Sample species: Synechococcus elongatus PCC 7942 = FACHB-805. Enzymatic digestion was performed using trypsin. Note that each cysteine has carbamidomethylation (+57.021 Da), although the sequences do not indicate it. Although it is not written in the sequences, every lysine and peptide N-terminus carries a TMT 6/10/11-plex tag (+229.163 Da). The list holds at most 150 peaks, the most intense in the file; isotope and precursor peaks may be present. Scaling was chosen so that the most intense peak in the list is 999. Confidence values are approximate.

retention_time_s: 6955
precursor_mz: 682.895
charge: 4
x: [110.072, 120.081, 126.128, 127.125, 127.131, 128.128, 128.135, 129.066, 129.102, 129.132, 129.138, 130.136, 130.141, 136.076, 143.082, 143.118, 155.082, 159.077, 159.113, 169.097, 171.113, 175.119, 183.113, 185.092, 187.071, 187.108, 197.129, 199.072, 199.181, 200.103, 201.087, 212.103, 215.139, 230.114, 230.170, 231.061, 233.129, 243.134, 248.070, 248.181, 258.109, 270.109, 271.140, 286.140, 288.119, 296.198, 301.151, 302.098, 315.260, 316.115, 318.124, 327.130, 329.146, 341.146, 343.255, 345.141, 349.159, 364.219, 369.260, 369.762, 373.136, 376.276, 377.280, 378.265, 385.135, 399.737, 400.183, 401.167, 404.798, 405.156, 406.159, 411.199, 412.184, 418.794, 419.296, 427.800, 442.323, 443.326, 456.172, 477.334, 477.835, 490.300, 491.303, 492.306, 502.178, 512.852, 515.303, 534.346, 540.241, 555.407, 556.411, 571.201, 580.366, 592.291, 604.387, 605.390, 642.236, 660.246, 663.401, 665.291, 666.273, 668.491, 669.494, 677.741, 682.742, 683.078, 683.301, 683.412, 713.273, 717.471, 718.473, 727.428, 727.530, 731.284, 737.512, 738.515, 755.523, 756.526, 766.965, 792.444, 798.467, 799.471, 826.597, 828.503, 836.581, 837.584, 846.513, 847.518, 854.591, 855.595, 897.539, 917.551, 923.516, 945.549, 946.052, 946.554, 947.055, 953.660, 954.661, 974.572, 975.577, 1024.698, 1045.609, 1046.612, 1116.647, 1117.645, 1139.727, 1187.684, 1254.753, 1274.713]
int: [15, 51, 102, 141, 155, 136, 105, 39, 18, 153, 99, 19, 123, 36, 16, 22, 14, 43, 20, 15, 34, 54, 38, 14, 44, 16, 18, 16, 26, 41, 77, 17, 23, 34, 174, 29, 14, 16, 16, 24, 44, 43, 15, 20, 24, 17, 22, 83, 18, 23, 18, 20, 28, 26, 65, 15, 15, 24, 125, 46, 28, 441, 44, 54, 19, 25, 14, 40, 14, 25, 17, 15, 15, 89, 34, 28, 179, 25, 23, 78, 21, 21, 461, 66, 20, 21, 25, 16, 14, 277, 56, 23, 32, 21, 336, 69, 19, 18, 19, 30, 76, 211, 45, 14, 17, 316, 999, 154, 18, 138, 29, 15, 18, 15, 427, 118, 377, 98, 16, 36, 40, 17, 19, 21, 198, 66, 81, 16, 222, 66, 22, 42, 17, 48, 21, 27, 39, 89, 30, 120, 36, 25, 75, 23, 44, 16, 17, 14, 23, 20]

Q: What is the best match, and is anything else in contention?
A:
#1 LVLLSVVADDAESAAAGAELLDK (99%)

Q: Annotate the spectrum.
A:
491.303 → y2
376.276 → y1
737.512 → b5-H2O
755.523 → b5
604.387 → y3
555.407 → b3
854.591 → b6
668.491 → b4
836.581 → b6-H2O
442.323 → b2
230.170 → whole tag
127.131 → reporter ion
129.132 → reporter ion
127.125 → reporter ion
717.471 → y4
128.128 → reporter ion
130.141 → reporter ion
974.572 → y7
738.515 → b5-H2O isotope
128.135 → reporter ion
126.128 → reporter ion
129.138 → reporter ion
756.526 → b5 isotope
953.660 → b7
302.098 → ADD internal
846.513 → y5
201.087 → AE internal
1045.609 → y8
605.390 → y3 isotope
855.595 → b6 isotope
837.584 → b6-H2O isotope
492.306 → y2 isotope
343.255 → b1
556.411 → b3 isotope
669.494 → b4 isotope
377.280 → y1 isotope
1116.647 → y9
258.109 → GAE internal
187.071 → AD internal
270.109 → AES-H2O internal
159.077 → SA internal
917.551 → y6
200.103 → AAG internal
401.167 → VADD internal
129.066 → AG internal
975.577 → y7 isotope
171.113 → VA internal
230.114 → SAA internal
954.661 → b7 isotope
231.061 → DD internal
718.473 → y4 isotope
329.146 → AGAE internal
373.136 → ADDA internal
1024.698 → b8
443.326 → b2 isotope
288.119 → AES internal
1046.612 → y8 isotope
215.139 → EL-CO internal
1254.753 → b10
316.115 → DAE internal
143.118 → VA-CO internal
301.151 → SAAA internal
828.503 → y5-H2O
159.113 → SV-CO internal
1274.713 → y11
286.140 → VAD internal
826.597 → a6
130.136 → reporter ion
727.530 → a5
315.260 → a1
212.103 → SAA-H2O internal
1139.727 → b9
143.082 → AA internal
847.518 → y5 isotope
243.134 → EL internal
187.108 → SV internal
1117.645 → y9 isotope
271.140 → AAAG internal
169.097 → SV-H2O internal
1187.684 → y10

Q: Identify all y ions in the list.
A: y1, y2, y3, y4, y5, y6, y7, y8, y9, y10 and y11.

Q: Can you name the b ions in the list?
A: b1, b2, b3, b4, b5, b6, b7, b8, b9 and b10.

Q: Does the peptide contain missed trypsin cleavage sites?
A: Zero missed sites.

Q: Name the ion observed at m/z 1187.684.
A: What appears at m/z 1187.684 is y10, namely the last 10 residues (AAAGAELLDK), charge 1+.